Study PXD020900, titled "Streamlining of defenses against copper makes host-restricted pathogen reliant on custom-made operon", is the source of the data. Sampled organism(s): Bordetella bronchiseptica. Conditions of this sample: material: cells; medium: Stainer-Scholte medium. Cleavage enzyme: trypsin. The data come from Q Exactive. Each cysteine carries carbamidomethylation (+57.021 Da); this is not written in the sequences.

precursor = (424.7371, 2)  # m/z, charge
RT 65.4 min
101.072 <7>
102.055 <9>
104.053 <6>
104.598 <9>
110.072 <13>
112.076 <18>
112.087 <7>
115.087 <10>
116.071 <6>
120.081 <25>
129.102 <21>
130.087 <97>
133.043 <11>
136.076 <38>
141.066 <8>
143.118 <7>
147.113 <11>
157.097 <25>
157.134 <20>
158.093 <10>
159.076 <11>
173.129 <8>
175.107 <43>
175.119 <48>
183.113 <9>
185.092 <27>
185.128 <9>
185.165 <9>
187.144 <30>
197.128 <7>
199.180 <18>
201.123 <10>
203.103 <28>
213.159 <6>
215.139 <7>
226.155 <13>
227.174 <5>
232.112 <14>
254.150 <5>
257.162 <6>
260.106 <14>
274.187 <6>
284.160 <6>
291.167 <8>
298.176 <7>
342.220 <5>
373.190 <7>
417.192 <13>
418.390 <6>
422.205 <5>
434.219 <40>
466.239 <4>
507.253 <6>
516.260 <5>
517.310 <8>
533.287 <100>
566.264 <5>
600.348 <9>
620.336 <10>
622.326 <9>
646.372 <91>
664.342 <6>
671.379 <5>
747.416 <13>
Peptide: TTIVCVR
Probability: 0.99
Theoretical neutral mass: 847.4586 Da
Precursor error: +1.3 ppm
Bond coverage: 6 of 6
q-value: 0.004
Protein match: ATP-dependent protease subunit HslV (hslV, Q7WQZ3)
Taxon: Bordetella bronchiseptica
Precursor neutral mass: 847.460 Da
Termini: one end was not made by the enzyme
Stretches of unproven order: none
Interpreted peaks:
101.072 <7> = ?
102.055 <9> = ?
104.053 <6> = ?
104.598 <9> = ?
110.072 <13> = ?
112.076 <18> = ?
112.087 <7> = imm R-NH3
115.087 <10> = ?
116.071 <6> = ?
120.081 <25> = ?
129.102 <21> = ?
130.087 <97> = ?
133.043 <11> = imm C(cam)
136.076 <38> = ?
141.066 <8> = ?
143.118 <7> = ?
147.113 <11> = ?
157.097 <25> = ?
157.134 <20> = ?
158.093 <10> = y1-NH3+
159.076 <11> = ?
173.129 <8> = ?
175.107 <43> = a2+
175.119 <48> = y1+
183.113 <9> = ?
185.092 <27> = b2-H2O+
185.128 <9> = ?
185.165 <9> = int(IV-CO)
187.144 <30> = int(TI-CO)
197.128 <7> = int(TI-H2O)
199.180 <18> = ?
201.123 <10> = ?
203.103 <28> = b2+
213.159 <6> = int(IV)
215.139 <7> = int(TI)
226.155 <13> = ?
227.174 <5> = ?
232.112 <14> = int(VC-CO)
254.150 <5> = ?
257.162 <6> = y2-NH3+
260.106 <14> = int(VC)
274.187 <6> = y2+
284.160 <6> = ?
291.167 <8> = ?
298.176 <7> = b3-H2O+
342.220 <5> = ?
373.190 <7> = int(IVC)
417.192 <13> = y3-NH3+
418.390 <6> = ?
422.205 <5> = ?
434.219 <40> = y3+
466.239 <4> = ?
507.253 <6> = ?
516.260 <5> = y4-NH3+
517.310 <8> = ?
533.287 <100> = y4+
566.264 <5> = ?
600.348 <9> = ?
620.336 <10> = ?
622.326 <9> = ?
646.372 <91> = y5+
664.342 <6> = ?
671.379 <5> = ?
747.416 <13> = y6+